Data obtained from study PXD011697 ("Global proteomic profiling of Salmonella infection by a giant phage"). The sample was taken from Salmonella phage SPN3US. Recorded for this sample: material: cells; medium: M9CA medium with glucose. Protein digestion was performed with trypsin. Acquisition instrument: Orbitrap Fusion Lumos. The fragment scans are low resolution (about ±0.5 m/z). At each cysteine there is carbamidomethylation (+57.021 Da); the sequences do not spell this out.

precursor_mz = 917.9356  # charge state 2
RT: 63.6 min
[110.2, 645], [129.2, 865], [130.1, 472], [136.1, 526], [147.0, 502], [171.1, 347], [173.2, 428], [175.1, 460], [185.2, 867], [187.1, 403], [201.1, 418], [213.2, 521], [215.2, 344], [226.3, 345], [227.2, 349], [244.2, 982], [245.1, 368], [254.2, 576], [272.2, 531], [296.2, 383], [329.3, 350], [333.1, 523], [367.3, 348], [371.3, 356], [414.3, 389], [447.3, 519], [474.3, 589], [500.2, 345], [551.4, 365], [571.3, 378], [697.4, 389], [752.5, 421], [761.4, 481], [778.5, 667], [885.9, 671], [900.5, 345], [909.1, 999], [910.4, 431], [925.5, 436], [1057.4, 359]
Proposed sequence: ISLAGHTDDFPYANGEK, 99%
Mods: none
Calculated mass: 1833.8533 Da
Share of listed intensity explained: 43%
Bond coverage: 8 of 16
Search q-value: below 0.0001
Fragment matches: 110.2 -> H immonium, 136.1 -> Y immonium, 147.0 -> y1, 173.2 -> a2, 201.1 -> b2, 296.2 -> b3-H2O, 333.1 -> y3, 367.3 -> b4-H2O, 414.3 -> a5, 447.3 -> y4, 551.4 -> a6, 697.4 -> y12++, 761.4 -> y14++, 778.5 -> y7, 909.1 -> precursor-H2O++, 910.4 -> b9, 925.5 -> y8